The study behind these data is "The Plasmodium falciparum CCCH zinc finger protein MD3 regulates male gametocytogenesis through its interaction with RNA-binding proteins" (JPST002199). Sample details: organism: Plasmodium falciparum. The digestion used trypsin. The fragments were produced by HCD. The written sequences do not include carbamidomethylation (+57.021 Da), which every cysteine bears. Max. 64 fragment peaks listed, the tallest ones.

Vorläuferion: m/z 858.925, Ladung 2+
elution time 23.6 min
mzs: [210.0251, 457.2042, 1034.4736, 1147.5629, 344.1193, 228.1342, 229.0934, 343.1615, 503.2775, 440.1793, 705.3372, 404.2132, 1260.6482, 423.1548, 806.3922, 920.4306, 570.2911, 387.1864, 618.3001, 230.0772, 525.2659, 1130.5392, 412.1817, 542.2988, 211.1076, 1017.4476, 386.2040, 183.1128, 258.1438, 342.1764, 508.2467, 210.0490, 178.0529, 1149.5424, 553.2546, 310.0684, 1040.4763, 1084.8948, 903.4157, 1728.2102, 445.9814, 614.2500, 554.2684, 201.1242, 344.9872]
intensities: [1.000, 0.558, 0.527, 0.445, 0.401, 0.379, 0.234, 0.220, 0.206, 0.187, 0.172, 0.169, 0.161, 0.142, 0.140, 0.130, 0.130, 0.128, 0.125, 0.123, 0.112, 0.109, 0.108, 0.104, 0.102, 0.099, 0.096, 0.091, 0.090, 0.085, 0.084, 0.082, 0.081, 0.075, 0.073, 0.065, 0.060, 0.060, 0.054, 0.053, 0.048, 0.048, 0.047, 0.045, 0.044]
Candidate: INNDIINNTSDVQEK, 0.99
PTMs: none; Share of listed intensity explained: 69%; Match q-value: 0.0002
Fragment assignments: b2-NH3+ (211.1076) | b2+ (228.1342) | NN internal (229.0934) | ND internal (230.0772) | y2-H2O+ (258.1438) | b3+ (342.1764) | NDI internal (343.1615) | NND internal (344.1193) | y3-H2O+ (386.2040) | y3-NH3+ (387.1864) | y3+ (404.2132) | b4-NH3+ (440.1793) | b4+ (457.2042) | y4+ (503.2775) | b5-NH3+ (553.2546) | b5+ (570.2911) | y5+ (618.3001) | y6+ (705.3372) | y7+ (806.3922) | y8-NH3+ (903.4157) | y8+ (920.4306) | y9-NH3+ (1017.4476) | y9+ (1034.4736) | y10-NH3+ (1130.5392) | y10+ (1147.5629) | y11+ (1260.6482)